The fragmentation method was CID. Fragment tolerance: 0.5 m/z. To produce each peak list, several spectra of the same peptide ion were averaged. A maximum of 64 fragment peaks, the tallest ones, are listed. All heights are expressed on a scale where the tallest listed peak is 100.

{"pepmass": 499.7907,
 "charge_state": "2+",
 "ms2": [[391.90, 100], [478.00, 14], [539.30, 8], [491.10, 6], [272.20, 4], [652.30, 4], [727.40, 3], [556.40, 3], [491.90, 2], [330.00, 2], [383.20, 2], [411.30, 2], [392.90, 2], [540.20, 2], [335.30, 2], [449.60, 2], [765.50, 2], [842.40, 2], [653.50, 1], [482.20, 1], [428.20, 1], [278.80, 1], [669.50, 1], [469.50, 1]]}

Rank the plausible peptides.
TDLIQRPR
ID confidence: 99%
Other possibilities: n/a

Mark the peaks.
y2 = 272.20 | b3 = 330.00 | y6++ = 391.90 | y3-NH3 = 411.30 | y4-NH3 = 539.30 | y4-NH3 M+1 = 540.20 | y4 = 556.40 | y5-NH3 = 652.30 | b6 = 727.40

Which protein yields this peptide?
Delta-aminolevulinic acid dehydratase (hemB, P0ACB2), residues 2 to 9.

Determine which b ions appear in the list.
b3 and b6.